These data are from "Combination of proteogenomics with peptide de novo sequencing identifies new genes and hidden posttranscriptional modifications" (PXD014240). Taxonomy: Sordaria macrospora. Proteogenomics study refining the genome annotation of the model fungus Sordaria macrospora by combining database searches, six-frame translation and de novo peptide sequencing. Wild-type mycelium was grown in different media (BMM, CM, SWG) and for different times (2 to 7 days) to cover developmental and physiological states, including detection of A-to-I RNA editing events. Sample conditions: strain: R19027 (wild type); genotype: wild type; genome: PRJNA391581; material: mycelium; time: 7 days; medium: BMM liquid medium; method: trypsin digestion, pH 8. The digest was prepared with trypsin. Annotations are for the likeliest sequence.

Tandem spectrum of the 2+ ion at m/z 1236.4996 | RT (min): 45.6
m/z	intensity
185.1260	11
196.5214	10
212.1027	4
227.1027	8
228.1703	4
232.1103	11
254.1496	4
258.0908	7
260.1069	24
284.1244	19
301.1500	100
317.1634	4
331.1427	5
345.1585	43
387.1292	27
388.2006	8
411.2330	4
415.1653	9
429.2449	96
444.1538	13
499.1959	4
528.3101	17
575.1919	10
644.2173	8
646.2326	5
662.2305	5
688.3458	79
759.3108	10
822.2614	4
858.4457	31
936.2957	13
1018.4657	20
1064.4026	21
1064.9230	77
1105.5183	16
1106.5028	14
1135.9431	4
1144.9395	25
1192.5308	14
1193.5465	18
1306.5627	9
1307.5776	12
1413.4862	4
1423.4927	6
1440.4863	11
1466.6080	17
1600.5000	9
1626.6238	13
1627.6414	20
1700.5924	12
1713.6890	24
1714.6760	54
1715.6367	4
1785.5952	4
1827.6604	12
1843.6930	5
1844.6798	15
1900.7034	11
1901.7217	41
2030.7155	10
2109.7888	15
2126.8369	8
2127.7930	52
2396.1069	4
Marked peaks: 301.1500 [y4], 429.2449 [y5 +K], 528.3101 [y6 +V], 688.3458 [y7 +C[+57.0215]], 858.4457 [y9 +GI], 1018.4657 [y10 +C[+57.0215]], 1105.5183 [y11 +S], 1192.5308 [y12 +S], 1306.5627 [y13 +N], 1466.6080 [y14 +C[+57.0215]], 1626.6238 [y15 +C[+57.0215]], 1713.6890 [y16 +S], 1844.6798 [y17 +M], 1901.7217 [y18 +G], 2127.7930 [y20 +PE], 1064.4026 [y20 2+], 185.1260 [b2 +AI], 345.1585 [b3 +C[+57.0215]], 759.3108 [b7], 1827.6604 [y17-NH3], 2109.7888 [y20-H2O], 1135.9431 [y21-NH3 2+], 317.1634 [a3], 212.1027 [int(PGG)], 227.1027 [int(PE)], 228.1703 [int(VK)], 232.1103 [int(C[+57.0215]V-CO)], 258.0908 [int(C[+57.0215]P)], 260.1069 [int(C[+57.0215]V)], 284.1244 [int(PEG)], 331.1427 [int(C[+57.0215]GI)], 387.1292 [int(C[+57.0215]PE)], 388.2006 [int(C[+57.0215]VK)], 444.1538 [int(C[+57.0215]PEG)]
Possible identities: {"AIC[+57.0215]PEGMSC[+57.0215]C[+57.0215]NSSC[+57.0215]GIC[+57.0215]VKPGGA": "almost certain, 99%"}
Elemental formula: C95H158N30O35S6 | Monoisotopic mass: 2470.9830 Da | Precursor error: +0.7 ppm | Explained intensity: 68% | Bond coverage: 16 of 22 | Protein: Uncharacterized protein (SMACR_01548, A0A8S9A1K7) | Species: Sordaria macrospora | Measured neutral mass: 2470.985 Da | Residues the ladder does not order: A1-I2, P4-E5, G15-I16, P20-A23